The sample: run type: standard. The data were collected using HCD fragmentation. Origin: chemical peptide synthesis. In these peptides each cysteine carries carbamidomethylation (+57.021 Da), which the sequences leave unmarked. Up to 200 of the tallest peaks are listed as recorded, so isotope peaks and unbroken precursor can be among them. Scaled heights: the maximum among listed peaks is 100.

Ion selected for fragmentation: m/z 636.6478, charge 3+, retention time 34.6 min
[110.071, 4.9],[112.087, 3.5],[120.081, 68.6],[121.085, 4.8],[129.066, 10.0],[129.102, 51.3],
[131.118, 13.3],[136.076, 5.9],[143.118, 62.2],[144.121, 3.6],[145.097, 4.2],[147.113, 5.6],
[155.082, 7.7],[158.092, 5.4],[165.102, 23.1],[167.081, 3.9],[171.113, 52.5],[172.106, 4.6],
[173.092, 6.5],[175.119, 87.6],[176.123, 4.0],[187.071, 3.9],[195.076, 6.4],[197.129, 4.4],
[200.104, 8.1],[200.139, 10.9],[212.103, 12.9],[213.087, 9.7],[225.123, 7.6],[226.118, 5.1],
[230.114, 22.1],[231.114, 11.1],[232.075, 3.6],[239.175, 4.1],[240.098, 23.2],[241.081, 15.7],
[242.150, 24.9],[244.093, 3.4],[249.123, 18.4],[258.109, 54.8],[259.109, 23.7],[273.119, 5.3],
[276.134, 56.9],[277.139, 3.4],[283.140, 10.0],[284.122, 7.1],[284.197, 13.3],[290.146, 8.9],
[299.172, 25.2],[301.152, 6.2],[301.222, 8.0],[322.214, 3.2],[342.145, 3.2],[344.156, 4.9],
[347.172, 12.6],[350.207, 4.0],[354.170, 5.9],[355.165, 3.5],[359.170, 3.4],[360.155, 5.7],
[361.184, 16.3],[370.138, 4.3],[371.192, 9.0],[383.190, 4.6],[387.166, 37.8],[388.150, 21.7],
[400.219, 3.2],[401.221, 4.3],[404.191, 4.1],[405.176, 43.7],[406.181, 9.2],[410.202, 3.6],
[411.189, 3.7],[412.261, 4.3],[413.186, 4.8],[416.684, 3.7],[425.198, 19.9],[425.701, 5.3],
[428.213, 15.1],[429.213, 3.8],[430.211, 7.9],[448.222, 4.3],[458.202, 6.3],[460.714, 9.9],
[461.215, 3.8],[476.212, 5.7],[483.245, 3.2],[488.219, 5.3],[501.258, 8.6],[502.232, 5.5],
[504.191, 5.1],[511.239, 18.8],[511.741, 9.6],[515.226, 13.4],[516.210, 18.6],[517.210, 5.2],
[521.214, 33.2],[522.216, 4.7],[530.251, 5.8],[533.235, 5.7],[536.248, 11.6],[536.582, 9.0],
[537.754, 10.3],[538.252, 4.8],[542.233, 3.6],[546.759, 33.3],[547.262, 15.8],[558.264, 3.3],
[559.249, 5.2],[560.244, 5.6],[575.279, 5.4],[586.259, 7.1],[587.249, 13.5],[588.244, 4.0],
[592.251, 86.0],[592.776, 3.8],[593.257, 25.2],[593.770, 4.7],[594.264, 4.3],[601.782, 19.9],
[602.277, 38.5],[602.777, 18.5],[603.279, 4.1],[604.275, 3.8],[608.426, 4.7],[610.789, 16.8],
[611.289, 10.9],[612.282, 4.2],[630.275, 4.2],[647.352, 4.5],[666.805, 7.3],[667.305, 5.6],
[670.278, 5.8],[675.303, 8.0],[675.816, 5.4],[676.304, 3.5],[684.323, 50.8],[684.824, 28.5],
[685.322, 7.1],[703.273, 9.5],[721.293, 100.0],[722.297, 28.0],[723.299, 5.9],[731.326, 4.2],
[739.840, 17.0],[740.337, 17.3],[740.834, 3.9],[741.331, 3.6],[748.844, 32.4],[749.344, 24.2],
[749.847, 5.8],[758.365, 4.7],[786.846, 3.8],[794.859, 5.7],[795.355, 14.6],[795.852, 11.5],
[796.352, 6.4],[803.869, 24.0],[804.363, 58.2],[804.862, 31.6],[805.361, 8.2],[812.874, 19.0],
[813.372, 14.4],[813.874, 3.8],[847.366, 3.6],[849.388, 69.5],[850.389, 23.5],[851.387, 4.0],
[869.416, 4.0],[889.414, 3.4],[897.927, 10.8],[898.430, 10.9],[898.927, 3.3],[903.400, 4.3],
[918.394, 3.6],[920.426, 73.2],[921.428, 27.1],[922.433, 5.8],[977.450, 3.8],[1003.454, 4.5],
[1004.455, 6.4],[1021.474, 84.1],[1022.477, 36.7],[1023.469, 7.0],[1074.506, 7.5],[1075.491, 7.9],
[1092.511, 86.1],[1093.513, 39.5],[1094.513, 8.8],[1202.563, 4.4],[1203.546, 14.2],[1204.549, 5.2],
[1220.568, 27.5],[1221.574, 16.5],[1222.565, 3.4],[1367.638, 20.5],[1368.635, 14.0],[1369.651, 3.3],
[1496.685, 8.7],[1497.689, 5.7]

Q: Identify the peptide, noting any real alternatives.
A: LGIQEFQATAKEACADR (near certain, 99%)

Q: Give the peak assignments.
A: 112.087 -> immonium R-NH3 | 120.081 -> immonium F | 121.085 -> immonium F iso1 | 143.118 -> a2 | 144.121 -> a2 iso1 | 145.097 -> int AT-CO | 155.082 -> int AT-H2O | 158.092 -> y1-NH3 | 171.113 -> b2 | 173.092 -> int AT | 175.119 -> y1 | 176.123 -> y1 iso1 | 187.071 -> int AD | 200.104 -> int QA | 200.139 -> int AK | 230.114 -> int QE-CO | 232.075 -> int AC | 240.098 -> int QE-H2O | 242.150 -> int IQ | 258.109 -> int QE | 259.109 -> int QE iso1 | 273.119 -> y2-NH3 | 276.134 -> int FQ | 277.139 -> int FQ iso1 | 283.140 -> int QAT-H2O | 284.197 -> b3 | 290.146 -> y2 | 299.172 -> int GIQ | 301.152 -> int QAT | 344.156 -> y3-NH3 | 347.172 -> int FQA | 361.184 -> y3 | 371.192 -> int IQE | 387.166 -> int QEF-H2O | 400.219 -> int AKEA | 405.176 -> int QEF | 406.181 -> int QEF iso1 | 416.684 -> y7-NH3(2+) | 425.198 -> y7(2+) | 425.701 -> y7(2+) iso1 | 428.213 -> int GIQE | 429.213 -> int GIQE iso1 | 448.222 -> int FQAT | 460.714 -> y8(2+) | 461.215 -> y8(2+) iso1 | 476.212 -> int EFQA | 502.232 -> y9-H2O(2+) | 504.191 -> y4-NH3 | 511.239 -> y9(2+) | 511.741 -> y9(2+) iso1 | 521.214 -> y4 | 522.216 -> y4 iso1 | 533.235 -> int QEFQ | 537.754 -> y10-H2O(2+) | 538.252 -> y10-H2O(2+) iso1 | 546.759 -> y10(2+) | 547.262 -> y10(2+) iso1 | 592.251 -> y5 | 593.257 -> y5 iso1 | 594.264 -> y5 iso2 | 601.782 -> y11-H2O(2+) | 602.277 -> y11-NH3(2+) | 602.777 -> y11-NH3(2+) iso1 | 603.279 -> y11-NH3(2+) iso2 | 610.789 -> y11(2+) | 611.289 -> y11(2+) iso1 | 675.816 -> y12-NH3(2+) | 684.323 -> y12(2+) | 684.824 -> y12(2+) iso1 | 685.322 -> y12(2+) iso2 | 721.293 -> y6 | 722.297 -> y6 iso1 | 723.299 -> y6 iso2 | 739.840 -> y13-H2O(2+) | 740.337 -> y13-NH3(2+) | 740.834 -> y13-NH3(2+) iso1 | 741.331 -> y13-NH3(2+) iso2 | 748.844 -> y13(2+) | 749.344 -> y13(2+) iso1 | 749.847 -> y13(2+) iso2 | 803.869 -> y14-H2O(2+) | 804.363 -> y14-NH3(2+) | 804.862 -> y14-NH3(2+) iso1 | 805.361 -> y14-NH3(2+) iso2 | 812.874 -> y14(2+) | 813.372 -> y14(2+) iso1 | 813.874 -> y14(2+) iso2 | 849.388 -> y7 | 850.389 -> y7 iso1 | 851.387 -> y7 iso2 | 869.416 -> y15(2+) | 889.414 -> y16-NH3(2+) | 897.927 -> y16(2+) | 898.430 -> y16(2+) iso1 | 898.927 -> y16(2+) iso2 | 903.400 -> y8-NH3 | 920.426 -> y8 | 921.428 -> y8 iso1 | 922.433 -> y8 iso2 | 1003.454 -> y9-H2O | 1004.455 -> y9-NH3 | 1021.474 -> y9 | 1022.477 -> y9 iso1 | 1074.506 -> y10-H2O | 1075.491 -> y10-NH3 | 1092.511 -> y10 | 1093.513 -> y10 iso1 | 1094.513 -> y10 iso2 | 1202.563 -> y11-H2O | 1203.546 -> y11-NH3 | 1204.549 -> y11-NH3 iso1 | 1220.568 -> y11 | 1221.574 -> y11 iso1 | 1367.638 -> y12 | 1368.635 -> y12 iso1 | 1496.685 -> y13 | 1497.689 -> y13 iso1

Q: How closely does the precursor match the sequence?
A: theoretical_mz=636.6475; error=+0.5 ppm.

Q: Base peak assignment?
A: The peak at m/z 721.293 is assigned to y6, which represents the last 6 residues (EACADR), charge 1+.

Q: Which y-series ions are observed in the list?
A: y1, y2, y3, y4, y5, y6, y7, y8, y9, y10, y11, y12, y13, y14, y15 and y16.

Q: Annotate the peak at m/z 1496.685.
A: Ion y13 is the peak at m/z 1496.685: the last 13 residues (EFQATAKEACADR), charge 1+.